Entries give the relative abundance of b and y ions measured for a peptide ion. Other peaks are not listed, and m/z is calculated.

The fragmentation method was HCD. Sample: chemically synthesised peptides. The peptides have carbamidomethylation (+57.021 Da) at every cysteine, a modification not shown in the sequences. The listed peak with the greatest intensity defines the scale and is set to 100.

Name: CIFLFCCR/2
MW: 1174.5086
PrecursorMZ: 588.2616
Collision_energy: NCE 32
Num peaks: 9
175.119 6 y1
274.122 30 b2
335.150 2 y2
421.190 14 b3
495.180 11 y3
642.249 38 y4
755.333 32 y5
902.401 100 y6
1015.485 4 y7

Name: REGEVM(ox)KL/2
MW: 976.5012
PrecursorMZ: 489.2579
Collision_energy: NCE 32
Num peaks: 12
132.102 5 y1
260.197 40 y2
286.151 6 b2
343.172 2 b3
359.663 5 b6^2
407.232 6 y3
423.711 4 b7^2
472.215 59 b4
506.301 1 y4
571.283 100 b5
718.319 89 b6
846.414 6 b7

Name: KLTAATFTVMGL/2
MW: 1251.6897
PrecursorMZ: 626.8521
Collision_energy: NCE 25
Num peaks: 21
132.102 17 y1
189.123 91 y2
242.186 2 b2
320.164 84 y3
343.234 3 b3
414.271 4 b4
417.740 10 b8^2
419.232 8 y4
467.274 19 b9^2
485.308 12 b5
520.280 7 y5
532.794 11 b10^2
561.305 20 b11^2
586.356 9 b6
667.348 5 y6
733.424 10 b7
768.396 3 y7
834.472 23 b8
933.540 100 b9
1064.581 49 b10
1121.602 17 b11